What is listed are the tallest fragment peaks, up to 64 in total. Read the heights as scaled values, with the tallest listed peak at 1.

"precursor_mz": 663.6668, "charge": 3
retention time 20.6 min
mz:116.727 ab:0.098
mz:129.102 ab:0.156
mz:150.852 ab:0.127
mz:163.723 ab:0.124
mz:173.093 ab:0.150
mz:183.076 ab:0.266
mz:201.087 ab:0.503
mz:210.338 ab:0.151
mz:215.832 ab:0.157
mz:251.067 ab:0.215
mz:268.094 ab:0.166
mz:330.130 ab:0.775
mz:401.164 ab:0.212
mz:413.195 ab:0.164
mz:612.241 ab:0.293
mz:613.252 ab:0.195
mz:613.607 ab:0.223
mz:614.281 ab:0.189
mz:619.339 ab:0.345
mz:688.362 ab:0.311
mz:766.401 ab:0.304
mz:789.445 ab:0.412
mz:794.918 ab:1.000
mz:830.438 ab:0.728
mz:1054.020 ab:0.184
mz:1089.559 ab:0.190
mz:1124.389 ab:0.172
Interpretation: [+27.9949]-TAEAGGVTGKGQDGIGSKAEK
ID confidence: 40%
Competing matches: none in contention
Matched peaks:
mz:116.727 ab:0.098 unknown
mz:129.102 ab:0.156 y1-H2O
mz:150.852 ab:0.127 unknown
mz:163.723 ab:0.124 unknown
mz:173.093 ab:0.150 a2
mz:183.076 ab:0.266 b2-H2O
mz:201.087 ab:0.503 b2
mz:210.338 ab:0.151 unknown
mz:215.832 ab:0.157 unknown
mz:251.067 ab:0.215 unknown
mz:268.094 ab:0.166 unknown
mz:330.130 ab:0.775 b3
mz:401.164 ab:0.212 b4
mz:413.195 ab:0.164 unknown
mz:612.241 ab:0.293 unknown
mz:613.252 ab:0.195 unknown
mz:613.607 ab:0.223 unknown
mz:614.281 ab:0.189 b7
mz:619.339 ab:0.345 y6
mz:688.362 ab:0.311 y14++
mz:766.401 ab:0.304 y16++
mz:789.445 ab:0.412 y8
mz:794.918 ab:1.000 y17++
mz:830.438 ab:0.728 y18++
mz:1054.020 ab:0.184 unknown
mz:1089.559 ab:0.190 y11
mz:1124.389 ab:0.172 unknown

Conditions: Biological source: Homo sapiens. Sample conditions: strain: J-Lat 10.6 (latently HIV-1-infected Jurkat); material: cell lysate; extract: RNA pull-down eluate. The sample was digested using trypsin. Instrument used: Orbitrap Fusion Lumos. Fragmentation used: HCD.